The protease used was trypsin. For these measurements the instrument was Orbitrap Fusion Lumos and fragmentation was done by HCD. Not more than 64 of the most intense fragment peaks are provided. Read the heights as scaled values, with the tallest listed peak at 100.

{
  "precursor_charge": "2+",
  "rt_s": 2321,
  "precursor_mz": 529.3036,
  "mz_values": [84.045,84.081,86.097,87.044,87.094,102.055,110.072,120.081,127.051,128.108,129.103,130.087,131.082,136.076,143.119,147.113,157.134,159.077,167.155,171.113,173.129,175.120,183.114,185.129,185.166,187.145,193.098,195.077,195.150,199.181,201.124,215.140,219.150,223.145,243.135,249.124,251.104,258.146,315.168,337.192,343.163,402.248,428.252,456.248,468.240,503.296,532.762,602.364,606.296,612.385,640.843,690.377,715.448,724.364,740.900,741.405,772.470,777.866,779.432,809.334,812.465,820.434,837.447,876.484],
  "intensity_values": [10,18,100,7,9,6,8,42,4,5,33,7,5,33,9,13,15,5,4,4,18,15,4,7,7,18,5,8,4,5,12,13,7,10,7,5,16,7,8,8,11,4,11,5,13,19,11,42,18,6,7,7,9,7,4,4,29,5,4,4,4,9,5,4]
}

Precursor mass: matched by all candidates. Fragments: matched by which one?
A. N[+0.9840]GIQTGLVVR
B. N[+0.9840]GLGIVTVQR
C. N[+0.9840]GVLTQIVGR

B, i.e. N[+0.9840]GLGIVTVQR. The b and y ions that match come to 2 for A, 8 for B and 1 for C.

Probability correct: 0.98
Matched peaks:
86.097 imm(L/I)
602.364 y5
772.470 y7
503.296 y4
175.120 y1
343.163 b4
428.252 a5
84.045 imm(Q-NH3)
715.448 y6
315.168 a4
258.146 a3
456.248 b5
402.248 y3